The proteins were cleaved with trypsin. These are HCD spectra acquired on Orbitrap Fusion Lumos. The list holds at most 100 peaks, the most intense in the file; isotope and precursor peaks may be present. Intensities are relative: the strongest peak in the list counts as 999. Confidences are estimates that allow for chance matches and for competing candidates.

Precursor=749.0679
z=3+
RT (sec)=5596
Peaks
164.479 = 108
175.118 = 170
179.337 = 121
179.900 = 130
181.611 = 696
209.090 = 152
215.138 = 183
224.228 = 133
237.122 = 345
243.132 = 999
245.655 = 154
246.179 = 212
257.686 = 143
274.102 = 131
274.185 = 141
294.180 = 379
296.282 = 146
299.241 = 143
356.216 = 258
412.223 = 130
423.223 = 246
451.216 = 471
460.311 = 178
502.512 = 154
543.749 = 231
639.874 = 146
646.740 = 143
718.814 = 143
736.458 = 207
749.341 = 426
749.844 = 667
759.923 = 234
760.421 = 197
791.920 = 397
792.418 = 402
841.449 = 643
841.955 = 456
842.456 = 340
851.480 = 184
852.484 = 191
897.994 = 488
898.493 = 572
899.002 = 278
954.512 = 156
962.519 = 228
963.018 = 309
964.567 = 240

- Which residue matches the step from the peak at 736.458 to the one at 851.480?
  The observed gap, 115.022, agrees with the residue mass of aspartate (D), 115.027.

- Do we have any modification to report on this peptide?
  Yes, it bears cyclisation to pyroglutamate on the N-terminus and oxidation on M8.

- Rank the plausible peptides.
  [Gln->pyro-Glu]-QPLELVDM[Oxidation]VEKLDLYITVK (confidence 99%)

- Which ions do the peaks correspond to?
  - y14++, 841.449
- y15++ iso1, 898.493
- y15++, 897.994
- b4, 451.216
- y14++ iso1, 841.955
- y13++ iso1, 792.418
- y13++, 791.920
- a3, 294.180
- y14++ iso2, 842.456
- y16++ iso1, 963.018
- y15++ iso2, 899.002
- int. LEL, 356.216
- a4, 423.223
- y8, 964.567
- y13-CH4SO++, 759.923
- y16++, 962.519
- y2, 246.179
- y6, 736.458
- y13-CH4SO++ iso1, 760.421
- y7 iso1, 852.484
- y7, 851.480
- y4, 460.311
- b2, 209.090

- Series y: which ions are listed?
  y2, y4, y6, y7, y8, y13, y14, y15 and y16.